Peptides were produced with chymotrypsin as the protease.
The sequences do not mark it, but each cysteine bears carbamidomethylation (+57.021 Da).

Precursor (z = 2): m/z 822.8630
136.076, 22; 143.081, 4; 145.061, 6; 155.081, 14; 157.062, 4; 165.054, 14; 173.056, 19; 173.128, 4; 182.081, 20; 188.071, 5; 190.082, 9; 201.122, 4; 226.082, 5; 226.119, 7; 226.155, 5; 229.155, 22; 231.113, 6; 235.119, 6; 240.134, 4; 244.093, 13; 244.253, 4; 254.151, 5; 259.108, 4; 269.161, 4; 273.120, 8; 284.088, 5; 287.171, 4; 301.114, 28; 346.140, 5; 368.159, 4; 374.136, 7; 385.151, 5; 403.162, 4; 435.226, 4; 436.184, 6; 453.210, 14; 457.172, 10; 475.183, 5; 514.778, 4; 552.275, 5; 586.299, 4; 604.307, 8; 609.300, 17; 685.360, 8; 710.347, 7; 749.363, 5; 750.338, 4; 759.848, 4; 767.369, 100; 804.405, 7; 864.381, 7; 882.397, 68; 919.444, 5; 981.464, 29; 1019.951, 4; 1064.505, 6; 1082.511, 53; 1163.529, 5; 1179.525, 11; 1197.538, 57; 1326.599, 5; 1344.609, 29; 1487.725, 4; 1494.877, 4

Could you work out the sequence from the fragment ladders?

From precursor m/z 822.8630 and charge 2+, the neutral mass comes to 1643.711 Da.

y fragments, read from the C-terminus, starting with one water and one proton (19.018):
y1 182.081: +163.063 = Y
y3 453.210: +271.129 = perhaps D + R (order unknown)
y4 552.275: +99.065 = V
y5 609.300: +57.025 = G
y6 710.347: +101.047 = T
y7 767.369: +57.022 = G
y8 882.397: +115.028 = D
y9 981.464: +99.067 = V
y10 1082.511: +101.047 = T
y11 1197.538: +115.027 = D
y12 1344.609: +147.071 = F
Delta mass, final y ion to intact peptide (MH+): 300.11 = perhaps H + Y, or N + W (order unknown)

Starting from a proton (1.007), the b series reads from the N-terminus:
b2 173.056: +172.049 = perhaps D + G (order unknown)
b3 301.114: +128.058 = Q

Result: {172.049}QFDTVDGTGV{271.129}Y, incomplete where a mass is shown.

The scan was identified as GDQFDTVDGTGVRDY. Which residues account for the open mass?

172.049 = GD (calculated 172.048)
271.129 = RD (calculated 271.128)
Its calculated mass is 1643.706 Da, and the precursor gives 1643.711.

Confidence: 0.99
Explained peaks: y1 (182.081) | y3 (453.210) | y4 (552.275) | y5 (609.300) | y6 (710.347) | y7 (767.369) | y8 (882.397) | y9 (981.464) | y10 (1082.511) | y11 (1197.538) | y12 (1344.609) | b2 (173.056) | b3 (301.114) | y3-NH3 (436.184) | y7-H2O (749.363) | y7-NH3 (750.338) | y8-H2O (864.381) | y10-H2O (1064.505) | y11-H2O (1179.525) | y12-H2O (1326.599) | b3-NH3 (284.088) | a2 (145.061) | a3 (273.120) | TV-CO internal (173.128) | TV internal (201.122) | DQ internal (244.093) | Imm-Y (136.076)